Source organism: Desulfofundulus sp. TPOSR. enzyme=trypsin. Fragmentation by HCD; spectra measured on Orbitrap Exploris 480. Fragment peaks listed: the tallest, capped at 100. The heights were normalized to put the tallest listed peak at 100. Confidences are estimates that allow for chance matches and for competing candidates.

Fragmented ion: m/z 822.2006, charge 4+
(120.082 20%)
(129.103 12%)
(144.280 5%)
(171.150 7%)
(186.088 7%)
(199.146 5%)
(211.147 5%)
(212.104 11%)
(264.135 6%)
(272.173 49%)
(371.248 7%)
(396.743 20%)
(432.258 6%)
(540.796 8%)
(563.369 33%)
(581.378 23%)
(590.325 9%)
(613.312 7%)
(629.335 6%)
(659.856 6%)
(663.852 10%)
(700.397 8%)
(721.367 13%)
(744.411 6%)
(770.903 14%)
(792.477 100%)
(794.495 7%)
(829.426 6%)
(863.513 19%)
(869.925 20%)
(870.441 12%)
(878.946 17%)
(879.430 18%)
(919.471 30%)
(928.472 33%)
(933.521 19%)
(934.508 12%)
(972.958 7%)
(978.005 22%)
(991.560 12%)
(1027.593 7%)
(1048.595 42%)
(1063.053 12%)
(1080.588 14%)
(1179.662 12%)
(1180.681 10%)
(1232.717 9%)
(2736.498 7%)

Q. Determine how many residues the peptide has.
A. 31 residues long.

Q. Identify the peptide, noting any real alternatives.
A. RPVPIPGSEFVM(ox)DVDTVVVAIGQAPNPLVPR - confident

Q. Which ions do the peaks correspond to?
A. imm. F = 120.08, VV-CO internal = 171.15, GQ internal = 186.09, VV internal = 199.15, PI internal = 211.15, PN internal = 212.10, y2 = 272.17, y7++ = 396.74, y8++ = 432.26, b10++ = 540.80, b5 = 563.37, y5 = 581.38, b11++ = 590.33, b12++ = 663.85, b13++ = 721.37, b14++ = 770.90, y7 = 792.48, y8 = 863.51, b16-H2O++ = 869.93, b16++ = 878.95, b17-H2O++ = 919.47, b17++ = 928.47, b9 = 933.52, b18++ = 978.01, y9 = 991.56, y10 = 1048.60, b20++ = 1063.05, b10 = 1080.59, b11 = 1179.66, y12 = 1232.72

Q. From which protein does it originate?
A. Glutamate synthase (NADPH/NADH) small chain (SAMN02745219_02206, A0A1M6I5E3, Desulfofundulus thermosubterraneus), residues 376 to 406.

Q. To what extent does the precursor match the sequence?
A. Compared with the calculated m/z (822.1971), the error amounts to +4.3 ppm.

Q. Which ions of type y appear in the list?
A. y2, y5, y7, y8, y9, y10 and y12.